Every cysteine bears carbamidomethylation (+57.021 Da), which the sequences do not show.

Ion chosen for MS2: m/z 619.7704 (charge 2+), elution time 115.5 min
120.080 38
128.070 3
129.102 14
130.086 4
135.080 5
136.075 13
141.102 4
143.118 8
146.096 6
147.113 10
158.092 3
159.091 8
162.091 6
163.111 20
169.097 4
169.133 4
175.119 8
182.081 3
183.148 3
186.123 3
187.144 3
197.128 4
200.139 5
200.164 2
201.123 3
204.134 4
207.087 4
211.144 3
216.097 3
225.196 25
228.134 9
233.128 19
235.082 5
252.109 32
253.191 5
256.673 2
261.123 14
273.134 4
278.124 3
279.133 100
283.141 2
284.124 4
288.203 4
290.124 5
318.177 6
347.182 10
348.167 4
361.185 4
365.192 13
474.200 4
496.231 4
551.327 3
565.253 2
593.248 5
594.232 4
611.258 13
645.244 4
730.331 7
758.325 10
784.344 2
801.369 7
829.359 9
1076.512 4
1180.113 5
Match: HNIMDFAMPY
Confidence in the match: high, 99%
Calculated mass: 1237.5260 Da
Precursor mass error: +0.2 ppm
Share of listed intensity explained: 56%
Cleavage: one end was not made by the enzyme
Ions assigned: y1 at 182.08; y2 at 279.13; b2 at 252.11; b3 at 365.19; b4 at 496.23; b5 at 611.26; b6 at 758.33; b7 at 829.36; y2-H2O at 261.12; b2-NH3 at 235.08; b3-H2O at 347.18; b3-NH3 at 348.17; b5-H2O at 593.25; b5-NH3 at 594.23; a6 at 730.33; a7 at 801.37; int NI-CO at 200.14; int NI at 228.13; int NIMD at 474.20; immonium F at 120.08; immonium Y at 136.08

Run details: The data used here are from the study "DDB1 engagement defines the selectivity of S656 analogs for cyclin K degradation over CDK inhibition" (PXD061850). The sample analysed here came from Homo sapiens. Sample conditions: strain: OCI-AML5; material: cells. The protease here was trypsin. Setup: Q Exactive HF, HCD.